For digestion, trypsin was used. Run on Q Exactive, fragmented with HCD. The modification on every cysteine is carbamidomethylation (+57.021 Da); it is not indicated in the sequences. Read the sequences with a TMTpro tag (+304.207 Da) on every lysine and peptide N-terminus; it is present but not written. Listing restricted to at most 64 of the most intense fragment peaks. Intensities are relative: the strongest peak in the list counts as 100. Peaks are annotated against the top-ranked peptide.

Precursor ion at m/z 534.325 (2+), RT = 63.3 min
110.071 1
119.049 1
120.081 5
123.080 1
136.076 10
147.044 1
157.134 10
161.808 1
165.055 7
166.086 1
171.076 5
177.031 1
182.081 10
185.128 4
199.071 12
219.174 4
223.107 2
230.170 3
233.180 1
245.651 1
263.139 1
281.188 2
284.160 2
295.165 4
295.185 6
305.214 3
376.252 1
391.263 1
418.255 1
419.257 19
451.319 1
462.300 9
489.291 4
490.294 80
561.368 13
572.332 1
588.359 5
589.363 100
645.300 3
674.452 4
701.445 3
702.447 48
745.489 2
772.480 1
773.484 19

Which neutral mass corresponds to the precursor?
1066.635 Da, calculated as (m/z − 1.00728) × 2.

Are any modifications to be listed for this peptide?
No.

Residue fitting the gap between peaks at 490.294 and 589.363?
The match is valine (V): gap 99.069, residue mass 99.068.

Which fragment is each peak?
y1 182.081, y2 295.165, b1 419.257, b2 490.294, b3 589.363, b4 702.447, b5 773.484, b3-17 572.332, a1 391.263, a2 462.300, a3 561.368, a4 674.452, a5 745.489, int(LA-28) 157.134, int(LA) 185.128, Y immonium 136.076, whole tag 305.214

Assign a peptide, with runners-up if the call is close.
NAVLAIY (prob. 0.99)

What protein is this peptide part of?
Coatomer subunit beta (COPB1, P53618), residues 154 to 160.